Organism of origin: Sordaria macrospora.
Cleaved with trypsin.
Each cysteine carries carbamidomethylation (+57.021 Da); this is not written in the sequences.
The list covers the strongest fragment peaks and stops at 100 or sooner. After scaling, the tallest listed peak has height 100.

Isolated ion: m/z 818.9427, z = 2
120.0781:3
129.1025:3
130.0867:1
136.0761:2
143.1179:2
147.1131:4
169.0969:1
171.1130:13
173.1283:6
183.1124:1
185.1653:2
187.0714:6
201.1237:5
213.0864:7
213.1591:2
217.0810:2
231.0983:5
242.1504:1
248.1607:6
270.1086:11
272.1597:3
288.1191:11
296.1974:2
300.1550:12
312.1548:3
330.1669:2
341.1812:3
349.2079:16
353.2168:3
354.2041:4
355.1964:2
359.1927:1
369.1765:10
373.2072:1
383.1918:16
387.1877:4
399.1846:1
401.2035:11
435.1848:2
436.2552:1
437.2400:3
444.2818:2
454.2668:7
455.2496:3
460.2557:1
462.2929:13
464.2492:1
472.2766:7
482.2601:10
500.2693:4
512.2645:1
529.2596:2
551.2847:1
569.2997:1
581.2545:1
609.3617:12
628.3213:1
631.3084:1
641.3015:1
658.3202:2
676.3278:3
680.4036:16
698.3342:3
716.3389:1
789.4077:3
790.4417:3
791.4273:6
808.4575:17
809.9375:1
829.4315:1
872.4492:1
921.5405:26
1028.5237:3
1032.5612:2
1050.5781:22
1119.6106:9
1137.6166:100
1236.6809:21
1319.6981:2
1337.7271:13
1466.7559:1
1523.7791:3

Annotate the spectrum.
y10+: 1137.6166
y8+: 921.5405
y9+: 1050.5781
y11+: 1236.6809
y7+: 808.4575
y3+: 349.2079
y6+: 680.4036
b4-H2O+: 383.1918
b2+: 171.1130
y4+: 462.2929
y12+: 1337.7271
y5+: 609.3617
b3+: 300.1550
b4+: 401.2035
int GET: 288.1191
int GET-H2O: 270.1086
b5-H2O+: 482.2601
y10-H2O+: 1119.6106
int ET-H2O: 213.0864
a5+: 472.2766
y7-NH3+: 791.4273
int TV-CO: 173.1283
y2+: 248.1607
int GE: 187.0714
int ET: 231.0983
int TV: 201.1237
y1+: 147.1131
b5+: 500.2693
int GETV: 387.1877
y1-H2O+: 129.1025
int ETV-H2O: 312.1548
b7-H2O+: 698.3342
a3+: 272.1597
b10+: 1028.5237
y7-H2O+: 790.4417
int ETV: 330.1669
y4-H2O+: 444.2818
a2+: 143.1179
int SE: 217.0810
b6-H2O+: 569.2997
a4+: 373.2072
int LQ: 242.1504
b7+: 716.3389
int TV-H2O: 183.1124
y1-NH3+: 130.0867
int LQAF: 460.2557
precursor-H2O++: 809.9375
b8+: 829.4315

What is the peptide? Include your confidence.
- LGETVSELQAFLTTK	99%

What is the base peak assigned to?
The annotation at m/z 1137.6166 is y10+, which stands for the last 10 residues (SELQAFLTTK), charge 1+.